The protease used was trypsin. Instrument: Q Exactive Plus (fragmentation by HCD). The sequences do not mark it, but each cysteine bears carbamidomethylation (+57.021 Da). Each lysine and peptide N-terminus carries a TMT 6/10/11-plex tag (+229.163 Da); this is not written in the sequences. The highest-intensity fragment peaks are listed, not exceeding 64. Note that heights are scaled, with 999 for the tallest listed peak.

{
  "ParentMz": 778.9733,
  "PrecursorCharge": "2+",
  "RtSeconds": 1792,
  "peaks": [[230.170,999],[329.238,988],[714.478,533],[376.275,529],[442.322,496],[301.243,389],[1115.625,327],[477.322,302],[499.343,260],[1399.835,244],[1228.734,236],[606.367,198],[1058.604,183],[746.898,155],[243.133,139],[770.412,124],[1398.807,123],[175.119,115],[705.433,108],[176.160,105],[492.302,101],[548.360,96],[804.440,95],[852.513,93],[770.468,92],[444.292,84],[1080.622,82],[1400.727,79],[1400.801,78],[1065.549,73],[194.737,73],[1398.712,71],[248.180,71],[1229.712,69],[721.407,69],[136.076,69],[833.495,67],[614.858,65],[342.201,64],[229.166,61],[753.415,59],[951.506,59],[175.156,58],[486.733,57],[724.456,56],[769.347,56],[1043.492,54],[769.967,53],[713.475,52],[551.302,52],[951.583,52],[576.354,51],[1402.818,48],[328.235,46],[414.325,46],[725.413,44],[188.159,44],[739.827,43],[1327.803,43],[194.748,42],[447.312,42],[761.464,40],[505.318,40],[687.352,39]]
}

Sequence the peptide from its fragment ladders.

The precursor at m/z 778.9733, charge 2+, has a neutral mass of 1555.932 Da.

From a start of water plus a proton (19.018), the y ions read from the C-terminal end:
y1 376.275: +357.257 = K(+229.16)
y2 477.322: +101.047 = T
y3 606.367: +129.045 = E
y4 705.433: +99.066 = V
y5 833.495: +128.062 = Q
y7 1058.604: +225.109 = possibly P + Q (order not shown)
y8 1115.625: +57.021 = G
What remains between the final y ion and the whole peptide (MH+)? 441.31 = possibly L/I + V, after taking off the terminal +229.16 (order not shown)

The b ladder begins at 1.007 (a proton) and is read from the N-terminus:
b1 329.238: +328.231 = V with the terminal +229.16
b2 442.322: +113.084 = L/I
b3 499.343: +57.021 = G
b5 724.456: +225.113 = possibly P + Q (order not shown)
b6 852.513: +128.057 = Q
b7 951.583: +99.070 = V
b8 1080.622: +129.039 = E
The last b ion falls 458.31 short of MH+ minus water, which corresponds to possibly K(+229.16) + T (order not shown)

Reading, N- to C-terminus: VLG[gap 225.113]QVETK (unresolved stretches are given as masses). I and L are not distinguished.

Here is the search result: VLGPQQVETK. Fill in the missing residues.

PQ weighs 225.111, for the gap of 225.113.
Its calculated mass is 1555.934 Da, and the precursor gives 1555.932.

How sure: 0.99
Matched peaks: 230.170 -> tag ion, 301.243 -> a1, 329.238 -> b1, 376.275 -> y1, 414.325 -> a2, 442.322 -> b2, 477.322 -> y2, 499.343 -> b3, 606.367 -> y3, 614.858 -> y9²⁺, 705.433 -> y4, 724.456 -> b5, 769.967 -> precursor-H2O²⁺, 770.468 -> precursor-H2O²⁺ iso1, 833.495 -> y5, 852.513 -> b6, 951.583 -> b7, 1058.604 -> y7, 1080.622 -> b8, 1115.625 -> y8